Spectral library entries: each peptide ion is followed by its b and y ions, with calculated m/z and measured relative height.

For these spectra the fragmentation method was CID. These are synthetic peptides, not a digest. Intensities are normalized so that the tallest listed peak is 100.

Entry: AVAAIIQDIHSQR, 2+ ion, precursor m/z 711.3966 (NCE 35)
242.150 13 b3
303.178 6 y2
313.187 27 b4
390.210 43 y3
426.271 33 b5
442.223 2 y7^2+
498.765 11 y8^2+
527.268 54 y4
539.355 14 b6
555.307 17 y9^2+
590.825 19 y10^2+
626.344 47 y11^2+
640.353 31 y5
667.414 5 b7
675.878 3 y12^2+
755.379 44 y6
782.441 14 b8
883.438 86 y7
895.525 13 b9
996.522 100 y8
1032.584 35 b10
1109.606 25 y9
1119.616 7 b11
1180.643 6 y10
1247.674 5 b12
1251.680 5 y11

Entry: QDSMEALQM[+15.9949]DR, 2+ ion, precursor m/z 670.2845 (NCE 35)
244.093 3 b2
290.146 5 y2
331.125 3 b3
437.181 18 y3
462.165 3 b4
505.226 3 y8^2+
548.742 5 y9^2+
565.240 53 y4
591.208 8 b5
606.255 5 y10^2+
662.245 100 b6
678.324 23 y5
749.361 43 y6
775.329 7 b7
878.404 22 y7
903.388 5 b8
1009.444 5 y8
1050.423 2 b9
1096.476 10 y9
1165.450 3 b10
1211.503 3 y10

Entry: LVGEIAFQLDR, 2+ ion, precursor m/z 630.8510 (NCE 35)
213.160 14 b2
270.181 3 b3
290.146 14 y2
399.224 22 b4
403.230 17 y3
431.743 3 y7^2+
512.308 24 b5
524.775 10 y9^2+
531.289 29 y4
574.309 4 y10^2+
583.345 26 b6
678.357 67 y5
730.413 12 b7
749.394 100 y6
858.472 10 b8
862.478 53 y7
971.556 12 b9
991.521 5 y8
1048.542 90 y9
1086.583 7 b10
1147.611 1 y10

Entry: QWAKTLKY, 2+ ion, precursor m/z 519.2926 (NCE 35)
182.081 67 y1
428.756 100 b7^2+
723.440 67 y6
856.504 33 b7

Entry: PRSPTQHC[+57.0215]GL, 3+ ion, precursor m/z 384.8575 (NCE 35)
132.102 6 y1
189.123 2 y2
219.627 1 b4^2+
254.161 4 b2
270.150 22 b5^2+
307.639 2 y5^2+
334.180 2 b6^2+
341.193 28 b3
349.154 12 y3
402.709 22 b7^2+
406.690 1 y7^2+
450.206 4 y8^2+
482.725 8 b8^2+
486.213 5 y4
511.235 100 b9^2+
528.256 4 y9^2+
539.294 1 b5
614.271 12 y5
667.352 2 b6

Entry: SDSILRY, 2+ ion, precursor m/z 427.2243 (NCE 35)
182.081 28 y1
203.066 42 b2
290.098 12 b3
326.195 5 y5^2+
336.687 6 b6^2+
338.182 24 y2
403.182 19 b4
451.266 100 y3
516.266 9 b5
564.350 19 y4
651.382 84 y5
672.367 47 b6
766.409 1 y6

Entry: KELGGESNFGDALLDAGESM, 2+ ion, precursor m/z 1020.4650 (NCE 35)
366.133 5 y3
371.229 5 b3
423.154 5 y4
428.250 5 b4
485.272 5 b5
494.192 16 y5
510.243 3 b10^2+
567.757 5 b11^2+
603.275 3 b12^2+
609.218 38 y6
614.314 14 b6
659.817 8 b13^2+
701.346 35 b7
716.359 8 b14^2+
722.303 35 y7
773.873 16 b15^2+
809.391 22 b16^2+
815.389 27 b8
835.387 24 y8
837.902 81 b17^2+
902.423 46 b18^2+
906.424 19 y9
945.939 100 b19^2+
962.458 38 b9
1078.472 16 y11
1134.506 24 b11
1205.543 27 b12
1225.541 24 y12
1318.627 65 b13
1339.583 8 y13
1426.615 8 y14
1431.711 92 b14
1546.738 32 b15
1612.680 5 y16
1617.776 32 b16
1669.701 8 y17
1674.797 8 b17

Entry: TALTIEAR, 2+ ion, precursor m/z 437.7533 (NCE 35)
173.092 39 b2
175.119 2 y1
244.645 2 y4^2+
246.156 9 y2
286.176 27 b3
351.711 37 y6^2+
375.199 24 y3
387.224 23 b4
488.283 39 y4
500.308 8 b5
589.330 76 y5
629.350 6 b6
700.388 2 b7
702.414 100 y6
773.452 1 y7

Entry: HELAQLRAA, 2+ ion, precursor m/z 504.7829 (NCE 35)
267.109 45 b2
317.193 5 y3
380.193 8 b3
424.741 22 b7^2+
430.277 8 y4
451.230 12 b4
460.259 19 b8^2+
558.336 12 y5
579.289 4 b5
629.373 33 y6
692.373 4 b6
742.457 100 y7
871.500 32 y8

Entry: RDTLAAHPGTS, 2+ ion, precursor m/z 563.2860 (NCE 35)
207.098 2 y2
272.135 2 b2
361.172 40 y4
383.204 5 b7^2+
431.730 1 b8^2+
460.241 9 b9^2+
485.235 6 y10^2+
486.267 5 b4
498.231 5 y5
510.765 12 b10^2+
557.304 1 b5
628.341 9 b6
765.400 100 b7
854.437 2 y9

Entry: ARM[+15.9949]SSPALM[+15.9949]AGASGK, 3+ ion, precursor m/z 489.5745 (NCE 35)
147.113 2 y1
204.134 7 y2
228.146 1 b2
245.635 2 y6^2+
275.126 5 b5^2+
291.166 17 y3
319.152 25 y7^2+
323.652 5 b6^2+
359.171 28 b7^2+
362.203 10 y4
375.181 42 b3
411.213 2 y9^2+
415.713 100 b8^2+
419.225 61 y5
459.739 45 y10^2+
462.213 6 b4
503.255 3 y11^2+
524.749 65 b10^2+
546.771 5 y12^2+
549.245 22 b5
553.260 13 b11^2+
588.779 18 b12^2+
620.289 6 y13^2+
632.295 11 b13^2+
637.297 75 y7
646.298 2 b6
660.805 6 b14^2+
698.340 1 y14^2+
717.335 36 b7
750.381 15 y8
821.419 4 y9
830.419 12 b8
918.471 5 y10

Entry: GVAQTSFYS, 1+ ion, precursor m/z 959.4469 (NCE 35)
457.241 4 b5
503.214 2 y4
544.273 3 b6
604.261 4 y5
691.341 25 b7
732.320 6 y6
803.357 8 y7
854.404 100 b8

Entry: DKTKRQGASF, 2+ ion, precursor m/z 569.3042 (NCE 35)
244.129 3 b2
253.118 2 y2
345.177 2 b3
381.177 1 y4
397.219 2 y7^2+
407.730 1 b7^2+
443.249 12 b8^2+
447.743 12 y8^2+
473.272 9 b4
486.765 17 b9^2+
509.235 2 y5
511.791 100 y9^2+
629.373 4 b5
665.337 9 y6
757.432 2 b6
793.432 11 y7
885.490 2 b8
894.479 20 y8